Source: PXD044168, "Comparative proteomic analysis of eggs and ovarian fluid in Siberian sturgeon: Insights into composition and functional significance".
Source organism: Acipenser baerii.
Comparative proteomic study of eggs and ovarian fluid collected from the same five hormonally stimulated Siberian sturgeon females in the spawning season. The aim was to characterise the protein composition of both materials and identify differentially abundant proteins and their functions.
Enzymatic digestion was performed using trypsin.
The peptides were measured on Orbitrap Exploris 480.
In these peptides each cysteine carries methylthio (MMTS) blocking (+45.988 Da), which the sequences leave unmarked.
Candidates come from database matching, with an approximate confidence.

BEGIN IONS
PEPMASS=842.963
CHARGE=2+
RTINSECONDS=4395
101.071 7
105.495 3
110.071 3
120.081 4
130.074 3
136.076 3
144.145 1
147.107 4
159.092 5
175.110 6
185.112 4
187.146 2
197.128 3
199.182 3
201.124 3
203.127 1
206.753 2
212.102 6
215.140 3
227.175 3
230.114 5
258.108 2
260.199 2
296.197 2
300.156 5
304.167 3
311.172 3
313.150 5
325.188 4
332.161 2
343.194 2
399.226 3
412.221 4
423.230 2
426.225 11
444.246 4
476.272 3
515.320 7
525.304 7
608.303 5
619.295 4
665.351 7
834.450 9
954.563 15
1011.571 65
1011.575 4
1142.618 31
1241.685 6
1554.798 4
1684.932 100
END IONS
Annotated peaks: y2+ = 260.199, y4+ = 476.272, y9+ = 1011.571, y10+ = 1142.618, y11+ = 1241.685, b2+ = 215.140, b3+ = 343.194, b4+ = 444.246, y14-NH3+ = 1554.798, b2-H2O+ = 197.128, b3-H2O+ = 325.188, b5-H2O+ = 525.304, a2+ = 187.146, p-NH3++ = 834.450, p+ = 1684.932, PPDLLE internal = 665.351, Q immonium = 101.071
Matches:
* LTQTVMPPDLLESLK, confident
Modified residues: none | Elemental formula: C75H129N17O24S | Calculated monoisotopic mass: 1683.9117 Da | Bond coverage: 7 of 14 | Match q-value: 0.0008